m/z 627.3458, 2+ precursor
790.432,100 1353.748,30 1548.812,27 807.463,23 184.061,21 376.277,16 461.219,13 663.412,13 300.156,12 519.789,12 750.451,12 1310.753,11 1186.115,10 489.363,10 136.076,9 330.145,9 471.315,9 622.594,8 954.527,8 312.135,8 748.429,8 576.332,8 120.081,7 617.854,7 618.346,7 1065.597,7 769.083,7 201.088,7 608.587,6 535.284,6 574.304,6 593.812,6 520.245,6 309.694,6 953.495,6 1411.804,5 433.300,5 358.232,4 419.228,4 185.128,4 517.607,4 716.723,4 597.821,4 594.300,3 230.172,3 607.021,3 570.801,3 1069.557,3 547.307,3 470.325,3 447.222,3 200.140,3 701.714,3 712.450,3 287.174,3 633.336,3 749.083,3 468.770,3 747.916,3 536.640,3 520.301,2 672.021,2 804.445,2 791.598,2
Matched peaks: 120.081 is immonium F, 185.128 is b2, 230.172 is whole tag, 300.156 is b3, 376.277 is y1, 419.228 is a4, 447.222 is b4, 468.770 is y6-H2O²⁺, 489.363 is y2, 535.284 is y7²⁺, 570.801 is y8²⁺, 618.346 is precursor-H2O²⁺, 663.412 is y3, 750.451 is y4, 790.432 is y5-NH3, 807.463 is y5, 954.527 is y6, 1069.557 is y7
Possible peptides:
1. LADFGSC[+71.0371]LK[+229.1629]	high
Mods: propionamide on C7 and a TMT 6/10/11-plex tag on K9 | Molecular formula: C53[13C]4H93N12[15N]O16S | Calculated monoisotopic mass: 1252.6688 Da | Error: +6.5 ppm | Cleavages seen: 8 of 8 | Neutral mass: 1252.677 Da

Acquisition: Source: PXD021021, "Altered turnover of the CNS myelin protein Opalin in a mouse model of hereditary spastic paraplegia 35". This sample is of Mus musculus origin. Conditions of this sample: material: brain myelin; mixed conditions: wild type and FA2H knockout at 6, 13 and 17 months. Digestion enzyme: trypsin. MS instrument: LTQ Orbitrap Velos. Note that fragments of known charge are reported as if singly charged.